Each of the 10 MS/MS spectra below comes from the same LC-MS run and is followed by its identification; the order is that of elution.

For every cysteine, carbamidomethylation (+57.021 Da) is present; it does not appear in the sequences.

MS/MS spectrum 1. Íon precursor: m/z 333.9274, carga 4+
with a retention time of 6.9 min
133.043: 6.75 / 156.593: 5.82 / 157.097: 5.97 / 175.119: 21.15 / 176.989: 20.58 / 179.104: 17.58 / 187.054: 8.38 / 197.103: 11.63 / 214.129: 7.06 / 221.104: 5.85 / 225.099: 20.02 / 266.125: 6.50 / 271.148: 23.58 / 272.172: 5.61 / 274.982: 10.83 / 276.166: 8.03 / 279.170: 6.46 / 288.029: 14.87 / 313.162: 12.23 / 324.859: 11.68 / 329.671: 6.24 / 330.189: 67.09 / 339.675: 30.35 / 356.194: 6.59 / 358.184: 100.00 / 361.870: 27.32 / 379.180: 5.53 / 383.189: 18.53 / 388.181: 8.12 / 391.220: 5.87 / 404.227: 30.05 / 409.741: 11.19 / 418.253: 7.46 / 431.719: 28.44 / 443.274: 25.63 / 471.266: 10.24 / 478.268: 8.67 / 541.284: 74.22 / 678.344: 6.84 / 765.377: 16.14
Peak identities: 175.119 is y1; 276.166 is y2; 404.227 is y3; 541.284 is y4; 678.344 is y5; 339.675 is y5++; 765.377 is y6; 383.189 is y6++; 431.719 is y7++; 214.129 is b2; 271.148 is b3; 358.184 is b4; 471.266 is b5; 197.103 is b2-NH3; 330.189 is a4; 443.274 is a5; 329.671 is precursor-NH3++++; 225.099 is internal-SH; 266.125 is internal-HQ
Top candidate: RGGSLPSHHQTR
Confidence: confident
Chemical formula: C54H89N23O17
Bond coverage: 10 of 11
Taxon: Homo sapiens
Order not fixed by the main ion series: R1-G2

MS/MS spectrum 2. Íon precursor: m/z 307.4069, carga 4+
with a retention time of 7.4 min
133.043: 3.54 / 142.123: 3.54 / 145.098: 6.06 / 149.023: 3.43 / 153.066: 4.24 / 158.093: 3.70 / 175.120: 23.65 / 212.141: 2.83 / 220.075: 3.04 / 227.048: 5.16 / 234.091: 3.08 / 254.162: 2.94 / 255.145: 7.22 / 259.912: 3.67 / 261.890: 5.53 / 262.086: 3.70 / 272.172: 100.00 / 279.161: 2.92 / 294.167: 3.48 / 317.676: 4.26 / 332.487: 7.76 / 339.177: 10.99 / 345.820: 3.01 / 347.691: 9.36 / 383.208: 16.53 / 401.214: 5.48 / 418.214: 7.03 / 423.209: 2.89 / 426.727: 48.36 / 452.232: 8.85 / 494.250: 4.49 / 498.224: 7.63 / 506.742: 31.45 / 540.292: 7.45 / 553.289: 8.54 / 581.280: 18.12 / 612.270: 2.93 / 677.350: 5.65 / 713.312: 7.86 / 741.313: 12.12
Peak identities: 175.120 is y1; 272.172 is y2; 401.214 is y3; 279.161 is y4++; 347.691 is y5++; 383.208 is y6++; 426.727 is y7++; 506.742 is y8++; 158.093 is y1-NH3; 254.162 is y2-H2O; 255.145 is y2-NH3; 540.292 is y4-NH3; 677.350 is y5-NH3; 339.177 is y5-NH3++; 418.214 is y7-NH3++; 498.224 is y8-NH3++; 234.091 is internal-TC-CO; 262.086 is internal-TC; 294.167 is internal-HR; 423.209 is internal-HRE; 494.250 is internal-AHRE; 133.043 is immonium C(cam)
Top candidate: ITCSAHREPR
Confidence: confident
Chemical formula: C49H83N19O16S
Bond coverage: 8 of 9
Taxon: Homo sapiens
Order not fixed by the main ion series: I1-T2

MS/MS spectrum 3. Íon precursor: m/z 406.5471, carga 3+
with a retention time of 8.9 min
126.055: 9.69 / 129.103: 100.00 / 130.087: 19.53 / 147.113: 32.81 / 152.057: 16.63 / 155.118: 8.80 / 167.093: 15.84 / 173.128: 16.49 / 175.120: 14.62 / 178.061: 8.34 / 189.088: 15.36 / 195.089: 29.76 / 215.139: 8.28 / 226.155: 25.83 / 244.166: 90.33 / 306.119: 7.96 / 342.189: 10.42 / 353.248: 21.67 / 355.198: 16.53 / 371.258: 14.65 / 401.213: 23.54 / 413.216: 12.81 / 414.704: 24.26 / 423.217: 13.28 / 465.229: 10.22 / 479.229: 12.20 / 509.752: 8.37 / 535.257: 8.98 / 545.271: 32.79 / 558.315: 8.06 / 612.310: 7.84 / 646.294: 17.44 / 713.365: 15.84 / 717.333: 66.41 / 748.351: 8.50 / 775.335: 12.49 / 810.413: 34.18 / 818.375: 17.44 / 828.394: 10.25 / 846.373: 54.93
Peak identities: 147.113 is y1; 244.166 is y2; 748.351 is y6; 509.752 is y8++; 545.271 is y9++; 423.217 is b7++; 129.103 is y1-H2O; 130.087 is y1-NH3; 226.155 is y2-H2O; 355.198 is y3-H2O; 828.394 is b7-NH3; 414.704 is b7-NH3++; 479.229 is b8-NH3++; 342.189 is internal-ANR
Top candidate: KANRPYDEPK
Confidence: confident
Chemical formula: C53H84N16O17
Bond coverage: 6 of 9
Taxon: Homo sapiens
Order not fixed by the main ion series: N3-R4, P5-D7

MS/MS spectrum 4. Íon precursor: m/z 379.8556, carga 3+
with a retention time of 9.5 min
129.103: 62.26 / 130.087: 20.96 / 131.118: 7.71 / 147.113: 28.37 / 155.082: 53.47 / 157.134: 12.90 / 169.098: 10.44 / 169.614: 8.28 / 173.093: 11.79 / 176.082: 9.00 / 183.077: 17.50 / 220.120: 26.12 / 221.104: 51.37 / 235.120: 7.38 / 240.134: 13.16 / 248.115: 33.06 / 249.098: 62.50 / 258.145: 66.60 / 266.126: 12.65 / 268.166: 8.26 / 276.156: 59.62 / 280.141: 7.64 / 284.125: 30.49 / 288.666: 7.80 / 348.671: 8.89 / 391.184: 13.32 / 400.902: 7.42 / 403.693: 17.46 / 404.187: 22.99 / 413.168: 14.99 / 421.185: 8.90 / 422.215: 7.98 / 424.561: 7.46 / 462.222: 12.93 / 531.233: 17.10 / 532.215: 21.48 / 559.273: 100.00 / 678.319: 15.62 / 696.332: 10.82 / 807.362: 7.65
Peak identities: 147.113 is y1; 276.156 is y2; 391.184 is y3; 462.222 is y4; 559.273 is y5; 280.141 is y5++; 696.332 is y6; 348.671 is y6++; 129.103 is y1-H2O; 130.087 is y1-NH3; 258.145 is y2-H2O; 678.319 is y6-H2O; 807.362 is y7-NH3; 403.693 is y7-H2O++; 404.187 is y7-NH3++; 183.077 is b2-H2O; 173.093 is a2; 169.098 is internal-PA; 235.120 is internal-HP; 266.126 is internal-QH; 284.125 is internal-PAD; 413.168 is internal-PADE; 421.185 is internal-HPAD
Top candidate: EAIQHPADEK
Confidence: confident
Chemical formula: C48H76N14O18
Bond coverage: 6 of 9
Taxon: Homo sapiens
Order not fixed by the main ion series: E1-Q4

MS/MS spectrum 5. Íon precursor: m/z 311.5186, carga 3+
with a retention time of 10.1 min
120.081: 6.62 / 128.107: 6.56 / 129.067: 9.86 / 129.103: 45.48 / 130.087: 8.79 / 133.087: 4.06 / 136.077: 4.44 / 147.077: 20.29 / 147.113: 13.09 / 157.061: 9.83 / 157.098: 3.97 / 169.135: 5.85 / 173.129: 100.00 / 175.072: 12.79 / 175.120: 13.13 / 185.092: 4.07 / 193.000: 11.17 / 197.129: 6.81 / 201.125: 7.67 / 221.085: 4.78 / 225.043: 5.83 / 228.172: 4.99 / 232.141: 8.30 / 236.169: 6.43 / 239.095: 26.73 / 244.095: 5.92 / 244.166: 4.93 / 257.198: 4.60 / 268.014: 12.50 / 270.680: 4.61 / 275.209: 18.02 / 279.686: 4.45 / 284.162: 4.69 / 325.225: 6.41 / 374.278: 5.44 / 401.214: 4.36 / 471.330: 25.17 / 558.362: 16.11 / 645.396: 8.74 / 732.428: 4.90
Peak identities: 147.113 is y1; 275.209 is y2; 374.278 is y3; 471.330 is y4; 236.169 is y4++; 558.362 is y5; 279.686 is y5++; 645.396 is y6; 732.428 is y7; 201.125 is b2; 129.103 is y1-H2O; 130.087 is y1-NH3; 257.198 is y2-H2O; 270.680 is y5-H2O++; 173.129 is a2; 147.077 is internal-SS-CO; 157.061 is internal-SS-H2O; 157.098 is internal-SP-CO; 169.135 is internal-PV-CO; 175.072 is internal-SS; 185.092 is internal-SP; 197.129 is internal-PV; 228.172 is internal-VK; 284.162 is internal-SPV; 325.225 is internal-PVK
Top candidate: SLSSSPVKK
Confidence: confident
Chemical formula: C40H73N11O14
Bond coverage: 7 of 8
Taxon: Homo sapiens
Order not fixed by the main ion series: S1-L2

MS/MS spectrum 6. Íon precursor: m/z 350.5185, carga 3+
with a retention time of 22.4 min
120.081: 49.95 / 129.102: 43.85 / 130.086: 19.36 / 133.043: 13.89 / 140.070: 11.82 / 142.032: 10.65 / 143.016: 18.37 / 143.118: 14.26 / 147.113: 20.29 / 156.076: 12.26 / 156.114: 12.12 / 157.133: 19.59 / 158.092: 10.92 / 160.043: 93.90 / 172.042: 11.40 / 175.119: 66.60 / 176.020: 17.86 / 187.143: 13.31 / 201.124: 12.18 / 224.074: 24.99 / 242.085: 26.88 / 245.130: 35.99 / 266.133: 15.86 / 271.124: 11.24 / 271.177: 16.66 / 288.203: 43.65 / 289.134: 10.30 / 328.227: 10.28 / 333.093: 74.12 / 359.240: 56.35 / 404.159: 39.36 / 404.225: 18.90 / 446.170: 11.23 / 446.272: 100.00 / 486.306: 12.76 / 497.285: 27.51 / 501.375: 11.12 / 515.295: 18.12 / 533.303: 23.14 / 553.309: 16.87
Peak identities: 175.119 is y1; 288.203 is y2; 359.240 is y3; 446.272 is y4; 533.303 is y5; 289.134 is b2; 404.159 is b3; 158.092 is y1-NH3; 271.177 is y2-NH3; 515.295 is y5-H2O; 271.124 is b2-H2O; 133.043 is a1
Top candidate: CKDISSALR
Confidence: confident
Chemical formula: C42H76N14O15S
Bond coverage: 7 of 8
Taxon: Homo sapiens
Order not fixed by the main ion series: C1-K2

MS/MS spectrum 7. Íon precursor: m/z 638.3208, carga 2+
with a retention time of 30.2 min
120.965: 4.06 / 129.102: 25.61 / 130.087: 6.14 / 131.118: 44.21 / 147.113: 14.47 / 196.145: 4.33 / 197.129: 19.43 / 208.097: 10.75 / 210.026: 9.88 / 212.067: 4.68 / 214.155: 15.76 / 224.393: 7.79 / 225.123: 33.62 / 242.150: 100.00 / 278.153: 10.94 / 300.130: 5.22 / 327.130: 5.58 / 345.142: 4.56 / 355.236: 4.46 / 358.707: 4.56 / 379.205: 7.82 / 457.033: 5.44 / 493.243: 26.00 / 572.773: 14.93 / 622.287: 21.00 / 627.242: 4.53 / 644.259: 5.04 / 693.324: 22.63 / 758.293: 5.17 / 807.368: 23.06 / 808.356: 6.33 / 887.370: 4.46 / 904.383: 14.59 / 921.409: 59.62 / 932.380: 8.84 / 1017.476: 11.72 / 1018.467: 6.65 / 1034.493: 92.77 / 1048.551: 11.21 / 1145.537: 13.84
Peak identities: 147.113 is y1; 278.153 is y2; 379.205 is y3; 493.243 is y4; 622.287 is y5; 693.324 is y6; 807.368 is y7; 921.409 is y8; 1034.493 is y9; 242.150 is b2; 355.236 is b3; 129.102 is y1-H2O; 130.087 is y1-NH3; 904.383 is y8-NH3; 1017.476 is y9-NH3; 572.773 is y10-H2O++; 225.123 is b2-NH3; 214.155 is a2; 300.130 is internal-NNA; 327.130 is internal-ENT-H2O; 345.142 is internal-ENT
Top candidate: IQINNAENTMK
Confidence: confident
Chemical formula: C52H90N16O19S
Bond coverage: 9 of 10
Taxon: Homo sapiens
Order not fixed by the main ion series: I1-Q2

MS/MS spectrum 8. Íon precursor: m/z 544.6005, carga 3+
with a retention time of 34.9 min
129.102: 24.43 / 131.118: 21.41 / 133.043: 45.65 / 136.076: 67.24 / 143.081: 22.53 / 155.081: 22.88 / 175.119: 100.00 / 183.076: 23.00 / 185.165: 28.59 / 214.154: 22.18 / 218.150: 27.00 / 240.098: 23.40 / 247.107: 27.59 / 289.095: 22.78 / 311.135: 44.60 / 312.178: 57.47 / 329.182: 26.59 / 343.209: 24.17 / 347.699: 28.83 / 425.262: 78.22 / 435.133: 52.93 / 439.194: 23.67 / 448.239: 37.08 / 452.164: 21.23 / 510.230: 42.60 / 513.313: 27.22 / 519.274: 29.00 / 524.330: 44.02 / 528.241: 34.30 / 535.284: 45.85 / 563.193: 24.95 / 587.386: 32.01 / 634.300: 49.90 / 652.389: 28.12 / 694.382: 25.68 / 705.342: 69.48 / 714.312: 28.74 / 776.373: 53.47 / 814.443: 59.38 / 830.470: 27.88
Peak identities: 218.150 is y2; 448.239 is y4; 519.274 is y5; 634.300 is y6; 705.342 is y7; 776.373 is y8; 528.241 is b5; 129.102 is y1-H2O; 329.182 is y3-H2O; 183.076 is b2-H2O; 311.135 is b3-H2O; 439.194 is b4-H2O; 510.230 is b5-H2O
Top candidate: EAQQALGSAAADATEAK
Confidence: probable
Chemical formula: C66H110N20O28
Bond coverage: 7 of 16
Taxon: Homo sapiens
Order not fixed by the main ion series: E1-A5, L6-A9, T14-E15, A16-K17

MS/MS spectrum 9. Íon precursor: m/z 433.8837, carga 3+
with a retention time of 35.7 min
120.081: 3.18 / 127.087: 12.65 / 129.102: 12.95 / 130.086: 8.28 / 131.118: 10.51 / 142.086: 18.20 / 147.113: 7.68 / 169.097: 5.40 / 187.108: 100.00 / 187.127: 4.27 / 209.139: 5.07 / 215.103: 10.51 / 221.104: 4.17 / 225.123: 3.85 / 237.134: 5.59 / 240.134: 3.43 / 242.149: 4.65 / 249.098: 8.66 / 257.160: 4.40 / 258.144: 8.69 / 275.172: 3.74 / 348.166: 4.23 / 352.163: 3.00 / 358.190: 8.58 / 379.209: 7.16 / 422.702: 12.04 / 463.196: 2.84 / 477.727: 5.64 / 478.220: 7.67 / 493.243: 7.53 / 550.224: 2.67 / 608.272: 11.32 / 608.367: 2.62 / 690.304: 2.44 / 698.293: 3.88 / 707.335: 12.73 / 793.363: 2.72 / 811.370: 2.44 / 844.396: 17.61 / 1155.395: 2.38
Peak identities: 147.113 is y1; 275.172 is y2; 493.243 is y4; 608.272 is y5; 707.335 is y6; 844.396 is y7; 422.702 is y7++; 215.103 is b2; 129.102 is y1-H2O; 130.086 is y1-NH3; 257.160 is y2-H2O; 258.144 is y2-NH3; 690.304 is y6-NH3; 477.727 is y8-H2O++; 478.220 is y8-NH3++; 187.108 is a2; 209.139 is internal-HV-CO; 237.134 is internal-HV; 242.149 is internal-LQ; 352.163 is internal-HVD; 379.209 is internal-LQH
Top candidate: DVLQHVDSMQK
Confidence: confident
Chemical formula: C54H90N16O19S
Bond coverage: 7 of 10
Taxon: Homo sapiens
Order not fixed by the main ion series: D1-V2, L3-Q4, S8-M9

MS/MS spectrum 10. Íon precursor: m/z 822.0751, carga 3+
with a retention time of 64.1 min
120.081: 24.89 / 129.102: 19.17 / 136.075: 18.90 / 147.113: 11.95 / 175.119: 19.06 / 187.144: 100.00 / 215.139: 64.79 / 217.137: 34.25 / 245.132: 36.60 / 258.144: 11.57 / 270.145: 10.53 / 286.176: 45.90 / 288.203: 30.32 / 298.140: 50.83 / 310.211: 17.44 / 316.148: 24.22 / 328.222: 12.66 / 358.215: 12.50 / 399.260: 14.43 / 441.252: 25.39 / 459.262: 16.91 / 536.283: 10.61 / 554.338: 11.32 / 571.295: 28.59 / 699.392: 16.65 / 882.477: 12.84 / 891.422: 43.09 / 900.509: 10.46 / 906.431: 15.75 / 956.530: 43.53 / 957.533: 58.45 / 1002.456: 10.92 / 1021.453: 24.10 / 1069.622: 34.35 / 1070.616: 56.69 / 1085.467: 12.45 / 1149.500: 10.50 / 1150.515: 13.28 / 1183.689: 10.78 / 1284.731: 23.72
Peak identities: 147.113 is y1; 536.283 is y4; 891.422 is y7; 215.139 is b2; 286.176 is b3; 399.260 is b4; 129.102 is y1-H2O; 258.144 is y2-NH3; 1002.456 is y8-NH3; 187.144 is a2; 120.081 is immonium F; 136.075 is immonium Y
Top candidate: TIAILGAGHYVYADQPEEFNQK
Confidence: probable
Chemical formula: C112H166N28O35
Bond coverage: 6 of 21
Taxon: Homo sapiens
Order not fixed by the main ion series: T1-I2, L5-Q15, P16-E18, F19-Q21

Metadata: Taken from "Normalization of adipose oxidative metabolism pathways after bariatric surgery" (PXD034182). In terms of species, the sample is from Homo sapiens. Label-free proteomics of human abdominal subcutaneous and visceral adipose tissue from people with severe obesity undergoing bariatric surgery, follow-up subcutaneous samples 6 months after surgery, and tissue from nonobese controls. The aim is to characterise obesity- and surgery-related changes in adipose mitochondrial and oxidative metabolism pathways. Recorded for this sample: material: subcutaneous abdominal adipose tissue; clinical group: morbid obesity; time: baseline (at surgery). Peptides were generated by digestion with trypsin. MS/MS on Q Exactive HF, fragmentation by HCD.